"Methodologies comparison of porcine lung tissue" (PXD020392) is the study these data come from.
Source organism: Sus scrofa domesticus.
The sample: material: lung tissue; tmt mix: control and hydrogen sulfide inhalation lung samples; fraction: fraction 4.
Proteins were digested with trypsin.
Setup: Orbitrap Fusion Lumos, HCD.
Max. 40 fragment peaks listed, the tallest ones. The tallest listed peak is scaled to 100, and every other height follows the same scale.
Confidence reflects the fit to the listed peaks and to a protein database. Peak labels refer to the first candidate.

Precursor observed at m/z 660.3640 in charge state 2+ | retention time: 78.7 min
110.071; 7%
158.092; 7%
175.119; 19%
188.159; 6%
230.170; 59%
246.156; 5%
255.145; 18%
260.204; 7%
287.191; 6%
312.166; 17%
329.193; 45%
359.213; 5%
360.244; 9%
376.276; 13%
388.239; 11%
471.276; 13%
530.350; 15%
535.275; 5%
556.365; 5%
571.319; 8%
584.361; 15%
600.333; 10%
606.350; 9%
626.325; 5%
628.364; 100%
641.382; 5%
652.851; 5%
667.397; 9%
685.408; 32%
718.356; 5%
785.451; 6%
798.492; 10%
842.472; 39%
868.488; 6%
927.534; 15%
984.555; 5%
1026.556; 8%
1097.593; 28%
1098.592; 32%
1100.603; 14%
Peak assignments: 175.119 [y1], 329.193 [y3], 571.319 [y5], 785.451 [y7], 287.191 [b1], 388.239 [b2], 535.275 [b3], 158.092 [y1-NH3], 255.145 [y2-NH3], 312.166 [y3-NH3], 868.488 [y8-CH4SO], 471.276 [b3-CH4SO], 584.361 [b4-CH4SO], 685.408 [b5-CH4SO], 798.492 [b6-CH4SO], 927.534 [b7-CH4SO], 984.555 [b8-CH4SO], 360.244 [a2], 628.364 [parent-CH4SO++], 230.170 [cleaved tag]
What it could be: {"[TMT6plex]-GTM[Oxidation]ITIEGPR": "99%"}
Modified residues: a TMT 6/10/11-plex tag on the N-terminus and oxidation on M3
Molecular formula: C53[13C]4H99N14[15N]O18S
Theoretical neutral mass: 1318.7118 Da
Precursor error: +1.3 ppm
Explained intensity: 64%
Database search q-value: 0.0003
Protein's organism: Sus scrofa
Residues the ladder does not order: I4-T5, I6-E7, G8-P9